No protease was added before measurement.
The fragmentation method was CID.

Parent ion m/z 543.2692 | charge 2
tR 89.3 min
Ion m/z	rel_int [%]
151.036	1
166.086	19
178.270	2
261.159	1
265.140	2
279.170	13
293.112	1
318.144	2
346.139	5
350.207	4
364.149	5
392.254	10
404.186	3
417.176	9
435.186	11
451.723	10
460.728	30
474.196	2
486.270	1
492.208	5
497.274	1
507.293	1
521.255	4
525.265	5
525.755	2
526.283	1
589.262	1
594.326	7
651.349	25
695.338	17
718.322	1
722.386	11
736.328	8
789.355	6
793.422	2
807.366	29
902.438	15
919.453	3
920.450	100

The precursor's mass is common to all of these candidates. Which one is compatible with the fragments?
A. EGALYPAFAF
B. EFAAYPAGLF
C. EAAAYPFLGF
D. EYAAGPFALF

Pick D, EYAAGPFALF.

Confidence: very strong
Assigned peaks:
166.086  y1
261.159  y2-H2O
279.170  y2
293.112  b2
346.139  b3-H2O
350.207  y3
364.149  b3
417.176  b4-H2O
435.186  b4
474.196  b5-H2O
492.208  b5
497.274  y4
589.262  b6
594.326  y5
651.349  y6
718.322  b7-H2O
722.386  y7
736.328  b7
789.355  b8-H2O
793.422  y8
807.366  b8
902.438  b9-H2O
920.450  b9